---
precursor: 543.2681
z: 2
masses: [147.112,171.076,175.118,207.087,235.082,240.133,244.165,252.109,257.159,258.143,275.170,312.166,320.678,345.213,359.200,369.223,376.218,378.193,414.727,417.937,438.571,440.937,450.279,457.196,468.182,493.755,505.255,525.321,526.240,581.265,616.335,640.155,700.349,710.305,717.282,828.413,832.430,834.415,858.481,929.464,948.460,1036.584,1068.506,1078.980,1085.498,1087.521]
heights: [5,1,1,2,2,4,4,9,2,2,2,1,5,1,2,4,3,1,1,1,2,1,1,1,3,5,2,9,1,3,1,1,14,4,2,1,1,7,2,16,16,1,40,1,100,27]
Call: HNSELETQK
How sure: very likely
Calculated mass: 1084.5149 Da
Precursor mass error: +6.2 ppm
Bond coverage: 7 of 8
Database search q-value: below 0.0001
Species: Homo sapiens
Neutral mass: 1084.522 Da
Residues the ladder does not order: S3-E4
What each peak is: 948.460 y8, 252.109 b2, 834.415 y7, 147.112 y1, 710.305 b6, 468.182 b4, 581.265 b5, 376.218 y3, 235.082 b2-NH3, 258.143 y2-NH3, 505.255 y4, 275.170 y2, 257.159 y2-H2O

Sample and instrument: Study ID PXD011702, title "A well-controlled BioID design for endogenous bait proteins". organism=Homo sapiens. HCT116 cells, doxorubicin 1 µM and biotin 50 µM for 24 h, RIPA lysis, streptavidin bead enrichment of biotinylated proteins, on-bead trypsin digestion, label-free LC-MS/MS on Q Exactive (HCD). Sample conditions: strain: HCT116; material: cells; treatment: doxorubicin and biotin; dose: doxorubicin 1 µM; biotin 50 µM; time: 24 h; medium: McCoy's 5A with dialyzed FBS; extract: streptavidin enrichment of biotinylated proteins. The digest was prepared with trypsin. Instrument = Q Exactive. The peak lists were processed by MaxQuant, which moves fragments of known charge to their 1+ m/z.